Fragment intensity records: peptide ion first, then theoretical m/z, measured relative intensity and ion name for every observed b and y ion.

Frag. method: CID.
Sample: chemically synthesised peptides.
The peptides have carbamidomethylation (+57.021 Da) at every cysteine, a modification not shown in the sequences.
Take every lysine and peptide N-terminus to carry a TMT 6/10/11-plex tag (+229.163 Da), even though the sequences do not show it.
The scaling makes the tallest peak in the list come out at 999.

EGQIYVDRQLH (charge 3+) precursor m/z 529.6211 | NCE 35
156.077 40 y1+
277.164 70 y4++
384.212 30 y6++
416.234 20 b2+
465.743 60 y7++
544.293 130 b3+
553.320 20 y4+
595.822 60 b8++
614.825 20 y10++
657.377 220 b4+
659.851 240 b9++
668.347 90 y5+
716.393 999 b10++
767.416 100 y6+
820.440 50 b5+
930.479 40 y7+
1034.536 40 b7+

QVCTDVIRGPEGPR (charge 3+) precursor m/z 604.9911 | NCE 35
175.119 34 y1+
272.172 11 y2+
329.193 436 y3+
358.229 115 b1+
384.709 11 y7++
441.251 23 y8++
457.297 103 b2+
458.236 46 y4+
490.785 781 y9++
548.299 23 y10++
555.289 69 y5+
612.310 195 y6+
617.328 57 b3+
629.842 57 b9++
678.369 126 b10++
718.376 23 b4+
728.372 218 y13++
742.890 999 b11++
771.401 195 b12++
819.927 69 b13++
833.402 643 b5+
932.471 92 b6+
980.564 11 y9+
1045.555 34 b7+

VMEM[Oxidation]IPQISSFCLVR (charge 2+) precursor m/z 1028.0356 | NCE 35
329.239 71 b1+
460.279 71 b2+
589.322 214 b3+
736.357 285 b4+
849.441 357 b5+
868.435 143 y7+
981.519 71 y8+
1206.630 999 y10+
1319.714 143 y11+
1726.833 71 y14+

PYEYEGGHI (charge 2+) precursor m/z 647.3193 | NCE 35
269.161 110 y2+
326.182 20 y3+
383.204 120 y4+
512.246 70 y5+
581.772 999 b8++
619.329 100 b3+
675.310 50 y6+
782.392 180 b4+
911.435 330 b5+
968.456 120 b6+
1025.478 699 b7+
1162.537 20 b8+

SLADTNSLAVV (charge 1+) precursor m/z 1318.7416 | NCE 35
430.286 20 b2+
501.323 30 b3+
616.350 230 b4+
717.398 50 b5+
831.441 90 b6+
918.473 160 b7+
1031.557 320 b8+
1102.594 779 b9+
1201.663 999 b10+